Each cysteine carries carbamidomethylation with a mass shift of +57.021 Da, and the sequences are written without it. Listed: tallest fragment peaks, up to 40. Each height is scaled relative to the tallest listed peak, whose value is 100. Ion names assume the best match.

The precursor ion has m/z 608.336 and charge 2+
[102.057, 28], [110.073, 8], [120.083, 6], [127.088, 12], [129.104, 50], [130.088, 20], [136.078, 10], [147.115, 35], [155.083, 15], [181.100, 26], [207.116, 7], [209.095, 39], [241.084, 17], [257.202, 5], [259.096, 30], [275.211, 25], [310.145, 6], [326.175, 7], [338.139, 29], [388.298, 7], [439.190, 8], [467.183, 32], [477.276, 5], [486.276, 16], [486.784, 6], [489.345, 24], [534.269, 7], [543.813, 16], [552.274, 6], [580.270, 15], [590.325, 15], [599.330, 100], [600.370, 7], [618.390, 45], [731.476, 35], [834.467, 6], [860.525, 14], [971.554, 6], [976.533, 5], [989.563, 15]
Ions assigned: y1 +K (147.115), y2 +K (275.211), y3 +I (388.298), y4 +T (489.345), y5 +E (618.390), y6 +I (731.476), y7 +E (860.525), y8 +E (989.563), y9 2+ +P (543.813), y1-H2O (129.104), y1-NH3 (130.088), y2-H2O (257.202), y8-H2O (971.554), y8-H2O 2+ (486.276), b2-H2O (209.095), b3-H2O (338.139), b4-H2O (467.183), b5-H2O (580.270), a1 (102.057), prec-H2O 2+ (599.330), int EE-H2O (241.084), int EE (259.096)
Best hit: EPEEIETIKK, 99%
Modified residues: none; Theoretical neutral mass: 1214.6394 Da; Intensity explained: 79%; Bonds covered: 9 of 9; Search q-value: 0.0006; Measured neutral mass: 1214.657 Da; Order taken from the database: none

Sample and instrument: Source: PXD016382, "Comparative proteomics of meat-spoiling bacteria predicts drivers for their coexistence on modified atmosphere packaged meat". Experimental condition: material: bacterial cells; medium: meat simulation medium; time: exponential growth phase. Cleaved with trypsin. The instrument was Q Exactive HF-X, and the fragmentation method was HCD.